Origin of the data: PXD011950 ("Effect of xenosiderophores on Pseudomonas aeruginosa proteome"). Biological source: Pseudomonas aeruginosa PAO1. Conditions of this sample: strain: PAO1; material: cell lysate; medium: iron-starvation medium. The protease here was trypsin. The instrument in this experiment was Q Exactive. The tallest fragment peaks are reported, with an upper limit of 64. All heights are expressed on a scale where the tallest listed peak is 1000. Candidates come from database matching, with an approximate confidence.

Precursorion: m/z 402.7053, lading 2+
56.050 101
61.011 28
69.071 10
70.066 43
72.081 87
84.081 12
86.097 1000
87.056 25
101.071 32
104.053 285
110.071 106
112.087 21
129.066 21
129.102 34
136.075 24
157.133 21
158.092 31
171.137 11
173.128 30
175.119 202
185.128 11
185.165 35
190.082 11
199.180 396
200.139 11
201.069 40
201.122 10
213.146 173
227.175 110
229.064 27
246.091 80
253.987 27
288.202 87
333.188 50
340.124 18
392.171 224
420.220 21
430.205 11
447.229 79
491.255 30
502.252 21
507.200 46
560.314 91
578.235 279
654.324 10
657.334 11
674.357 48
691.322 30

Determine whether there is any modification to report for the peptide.
Yes, list carbamidomethylation on C6.

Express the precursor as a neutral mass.
Applying (m/z − 1.00728) × 2 yields 803.396 Da.

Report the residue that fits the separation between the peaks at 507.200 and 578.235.
Between the peaks lies a gap of 71.035, matching alanine (A), for which the residue mass is 71.037.

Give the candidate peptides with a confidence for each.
{"LLADGC(+57.02)R": "99%"}

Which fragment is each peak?
175.119 y1, 392.171 y3, 507.200 y4, 578.235 y5, 691.322 y6, 227.175 b2, 158.092 y1-NH3, 199.180 a2, 157.133 int. LA-CO, 185.128 int. LA, 86.097 L/I immonium, 112.087 R-NH3 immonium

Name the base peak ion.
The ion at m/z 86.097 is L/I immonium, corresponding to the immonium ion of leucine or isoleucine.

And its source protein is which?
Fumarate hydratase class II 1 (fumC1, Q9I587), residues 373 to 379.